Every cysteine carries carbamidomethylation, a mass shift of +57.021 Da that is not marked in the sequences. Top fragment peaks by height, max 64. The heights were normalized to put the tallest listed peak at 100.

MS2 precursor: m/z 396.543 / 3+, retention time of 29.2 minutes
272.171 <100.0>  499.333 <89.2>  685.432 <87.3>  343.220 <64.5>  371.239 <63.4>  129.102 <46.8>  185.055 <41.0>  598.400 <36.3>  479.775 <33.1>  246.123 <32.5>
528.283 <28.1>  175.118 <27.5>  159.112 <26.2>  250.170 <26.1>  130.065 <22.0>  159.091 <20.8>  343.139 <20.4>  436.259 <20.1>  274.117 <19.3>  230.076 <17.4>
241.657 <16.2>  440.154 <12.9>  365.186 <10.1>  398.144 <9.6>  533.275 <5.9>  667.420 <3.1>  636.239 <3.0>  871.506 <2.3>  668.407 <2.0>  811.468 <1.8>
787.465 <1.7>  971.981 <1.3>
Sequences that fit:
#1 DNSWSVKVPR (prob. 99%)
Mods: none; Elemental formula: C52H82N16O16; Calculated mass: 1186.6095 Da; Explained intensity: 77%; Bond coverage: 8 of 9; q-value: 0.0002; Protein match: RNA polymerase sigma-F factor (MSMEG_1804, A0QTD8); Protein positions: 98-107; Species: Mycolicibacterium smegmatis; Neutral mass: 1186.607 Da; Order not shown by the fragments: D1-N2
Assignments: 159.091 is immonium W, 175.118 is y_1, 230.076 is b_2, 241.657 is y_4-NH3 2+, 246.123 is int SW-CO, 250.170 is y_4 2+, 272.171 is y_2, 274.117 is int SW, 343.220 is y_6 2+, 371.239 is y_3, 436.259 is y_7 2+, 479.775 is y_8 2+, 499.333 is y_4, 528.283 is y_9-NH3 2+, 598.400 is y_5, 667.420 is y_6-H2O, 668.407 is y_6-NH3, 685.432 is y_6, 871.506 is y_7

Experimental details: Species of origin: Mycolicibacterium smegmatis. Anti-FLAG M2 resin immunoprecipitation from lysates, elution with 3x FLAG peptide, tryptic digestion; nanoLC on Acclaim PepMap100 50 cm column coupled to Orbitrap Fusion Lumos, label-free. The sample: material: cells; genotype: CarD-FLAG; treatment: anhydrotetracycline induction; dose: 1 ng/mL anhydrotetracycline; time: exponential phase (6 h); medium: Middlebrook 7H9 with 0.2% glycerol and 0.05% Tween 80; extract: anti-FLAG immunoprecipitation eluate. Proteins were digested with trypsin. Instrument used: Orbitrap Fusion Lumos. Fragmentation used: HCD.